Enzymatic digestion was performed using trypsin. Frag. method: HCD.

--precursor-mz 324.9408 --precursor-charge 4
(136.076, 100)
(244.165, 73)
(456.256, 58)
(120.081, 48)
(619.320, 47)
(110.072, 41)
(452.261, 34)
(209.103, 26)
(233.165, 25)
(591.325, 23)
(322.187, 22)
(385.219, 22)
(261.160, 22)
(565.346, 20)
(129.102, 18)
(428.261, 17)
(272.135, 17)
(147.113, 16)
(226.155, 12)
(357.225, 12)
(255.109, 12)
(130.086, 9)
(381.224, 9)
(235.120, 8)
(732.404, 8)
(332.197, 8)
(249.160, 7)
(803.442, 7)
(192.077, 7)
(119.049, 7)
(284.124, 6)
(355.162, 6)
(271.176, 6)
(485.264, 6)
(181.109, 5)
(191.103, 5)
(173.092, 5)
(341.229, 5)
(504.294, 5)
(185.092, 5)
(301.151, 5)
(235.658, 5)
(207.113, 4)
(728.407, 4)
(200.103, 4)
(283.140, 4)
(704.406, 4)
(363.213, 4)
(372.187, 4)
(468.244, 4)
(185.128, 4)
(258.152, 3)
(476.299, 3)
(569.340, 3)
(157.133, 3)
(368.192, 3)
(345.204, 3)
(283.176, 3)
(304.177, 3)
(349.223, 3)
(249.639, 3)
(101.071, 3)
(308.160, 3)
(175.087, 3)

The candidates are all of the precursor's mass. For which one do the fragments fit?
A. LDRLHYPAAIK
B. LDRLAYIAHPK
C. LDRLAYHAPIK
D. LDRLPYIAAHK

Final answer: B, LDRLAYIAHPK. Matched fragment ions of the b and y series: 2 for A, 10 for B, 7 for C and 2 for D.

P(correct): 99%
Identified fragments:
ion	m/z
y1+ +K	147.113
y2+ +P	244.165
y3+ +H	381.224
y4+ +A	452.261
y5+ +I	565.346
y5++	283.176
y6+ +Y	728.407
b3+ +LDR	385.219
b5+ +LA	569.340
b6+ +Y	732.404
y1-H2O+	129.102
y1-NH3+	130.086
y2-H2O+	226.155
y3-H2O+	363.213
b3-NH3+	368.192
a3+	357.225
a6+	704.406
internal-LA-CO	157.133
internal-AH-CO	181.109
internal-LA	185.128
internal-AH	209.103
internal-HP	235.120
internal-DR	272.135
internal-IAH	322.187
internal-RLA	341.229
internal-DRLA	456.256
internal-RLAY	504.294
imm(H)	110.072
imm(Y)	136.076